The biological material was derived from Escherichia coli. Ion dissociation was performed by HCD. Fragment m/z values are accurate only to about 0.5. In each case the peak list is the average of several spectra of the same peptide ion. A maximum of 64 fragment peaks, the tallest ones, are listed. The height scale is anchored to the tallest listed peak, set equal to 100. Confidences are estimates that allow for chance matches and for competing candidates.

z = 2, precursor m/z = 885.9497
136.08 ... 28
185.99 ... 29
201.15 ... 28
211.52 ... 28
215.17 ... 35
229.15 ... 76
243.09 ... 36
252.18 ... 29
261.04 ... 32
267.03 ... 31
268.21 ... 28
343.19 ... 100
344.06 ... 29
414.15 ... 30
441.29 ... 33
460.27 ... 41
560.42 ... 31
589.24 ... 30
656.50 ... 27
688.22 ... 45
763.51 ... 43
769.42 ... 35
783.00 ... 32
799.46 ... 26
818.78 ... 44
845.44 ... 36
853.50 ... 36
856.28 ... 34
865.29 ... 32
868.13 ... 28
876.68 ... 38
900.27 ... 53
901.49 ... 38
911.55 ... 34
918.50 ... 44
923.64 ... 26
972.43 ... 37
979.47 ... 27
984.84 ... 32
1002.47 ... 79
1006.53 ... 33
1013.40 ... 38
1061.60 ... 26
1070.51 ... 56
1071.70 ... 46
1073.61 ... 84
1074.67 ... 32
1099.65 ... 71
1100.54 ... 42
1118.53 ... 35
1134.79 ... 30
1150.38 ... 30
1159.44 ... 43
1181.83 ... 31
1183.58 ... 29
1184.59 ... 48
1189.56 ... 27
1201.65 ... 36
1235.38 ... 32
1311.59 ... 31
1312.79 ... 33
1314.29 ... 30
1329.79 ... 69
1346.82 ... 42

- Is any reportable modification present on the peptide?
  No modifications to list.

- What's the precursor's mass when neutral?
  The value is 1769.885 Da, the product of (m/z − 1.00728) and 2.

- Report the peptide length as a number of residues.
  It contains 14 residues.

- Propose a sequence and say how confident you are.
  VENVQQAWQQWINK
Confidence: 0.99

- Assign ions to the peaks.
  a2	201.15
b2	229.15
y2	261.04
b3	343.19
y4	560.42
b7	769.42
y6-NH3	799.46
precursor-H2O^2+	876.68
y7	1002.47
y8	1073.61
y8 M+1	1074.67
a10 or y9-H2O	1183.58
y9	1201.65
y10	1329.79

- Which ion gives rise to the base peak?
  Ion b3 is the peak at m/z 343.19: the first 3 residues (VEN), charge 1+.